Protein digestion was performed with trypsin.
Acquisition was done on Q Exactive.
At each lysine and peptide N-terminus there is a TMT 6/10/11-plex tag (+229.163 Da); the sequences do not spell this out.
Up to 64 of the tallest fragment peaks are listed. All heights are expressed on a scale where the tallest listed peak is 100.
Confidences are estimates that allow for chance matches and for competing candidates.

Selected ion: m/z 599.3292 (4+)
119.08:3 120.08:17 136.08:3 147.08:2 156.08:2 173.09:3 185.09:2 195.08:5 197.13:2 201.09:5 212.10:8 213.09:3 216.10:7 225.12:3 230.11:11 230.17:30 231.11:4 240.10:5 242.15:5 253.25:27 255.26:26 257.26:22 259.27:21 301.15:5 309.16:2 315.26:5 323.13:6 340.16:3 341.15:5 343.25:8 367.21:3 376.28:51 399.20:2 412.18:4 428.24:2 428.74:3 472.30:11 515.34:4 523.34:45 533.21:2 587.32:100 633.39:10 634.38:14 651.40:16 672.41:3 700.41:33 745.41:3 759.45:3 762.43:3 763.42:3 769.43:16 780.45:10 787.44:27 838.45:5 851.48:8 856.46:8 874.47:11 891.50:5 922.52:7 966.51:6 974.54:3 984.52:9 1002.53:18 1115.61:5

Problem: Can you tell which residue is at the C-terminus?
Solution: K, that is, lysine.

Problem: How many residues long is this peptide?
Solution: 17 residues long.

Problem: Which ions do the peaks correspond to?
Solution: 587.32 is b3, 376.28 is y1, 523.34 is y2, 700.41 is b4, 230.17 is cleaved tag, 787.44 is b5, 1002.53 is b7, 120.08 is immonium F, 769.43 is b5-H2O, 651.40 is y3, 634.38 is y3-NH3, 230.11 is internal QT, 874.47 is b6, 472.30 is b2, 633.39 is y3-H2O, 780.45 is y4, 984.52 is b7-H2O, 856.46 is b6-H2O, 851.48 is y5, 212.10 is internal QT-H2O, 343.25 is b1, 216.10 is internal SQ, 922.52 is y6, 315.26 is a1, 1115.61 is b8, 242.15 is internal QL, 301.15 is internal TQA, 201.09 is internal AE, 974.54 is a7, 762.43 is y4-H2O, 672.41 is a4, 173.09 is internal AE-CO, 763.42 is y4-NH3, 759.45 is a5

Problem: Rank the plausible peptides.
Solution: IEDLSSQLQTQAAEQFK (confident)

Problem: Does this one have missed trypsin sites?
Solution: The peptide contains none.

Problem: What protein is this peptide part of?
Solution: NAC-A/B domain-containing protein (KIW84_032764, A0A9D4XU61, Pisum sativum), residues 118 to 134.

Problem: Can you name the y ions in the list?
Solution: y1, y2, y3, y4, y5 and y6.

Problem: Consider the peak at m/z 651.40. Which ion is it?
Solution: m/z 651.40 corresponds to y3, i.e. the last 3 residues (QFK), charge 1+.